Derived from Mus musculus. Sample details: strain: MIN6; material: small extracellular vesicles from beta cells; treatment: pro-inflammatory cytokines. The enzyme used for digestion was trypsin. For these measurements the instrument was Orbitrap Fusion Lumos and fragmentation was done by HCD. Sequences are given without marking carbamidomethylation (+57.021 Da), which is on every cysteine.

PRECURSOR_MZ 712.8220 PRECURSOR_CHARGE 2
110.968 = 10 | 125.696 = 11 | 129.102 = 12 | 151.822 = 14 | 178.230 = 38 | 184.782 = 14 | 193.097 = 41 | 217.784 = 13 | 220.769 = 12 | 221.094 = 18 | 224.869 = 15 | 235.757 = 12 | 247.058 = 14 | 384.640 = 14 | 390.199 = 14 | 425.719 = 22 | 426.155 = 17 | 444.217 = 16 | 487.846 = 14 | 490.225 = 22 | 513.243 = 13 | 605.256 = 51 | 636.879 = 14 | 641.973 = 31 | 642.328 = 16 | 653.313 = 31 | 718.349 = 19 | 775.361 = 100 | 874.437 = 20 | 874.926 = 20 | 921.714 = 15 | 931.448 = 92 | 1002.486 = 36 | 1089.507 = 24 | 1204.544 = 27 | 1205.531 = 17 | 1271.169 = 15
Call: GYDSAGVGLDGGNDK [50%]; else GYDSAGVGIDGGNDK [50%]
Ion assignments (top candidate):
490.225,y(5)
605.256,y(6) +D
718.349,y(7) +L
775.361,y(8) +G
874.437,y(9) +V
931.448,y(10) +G
1002.486,y(11) +A
1089.507,y(12) +S
1204.544,y(13) +D
221.094,b(2) +GY
129.102,y(1)-18
193.097,a(2)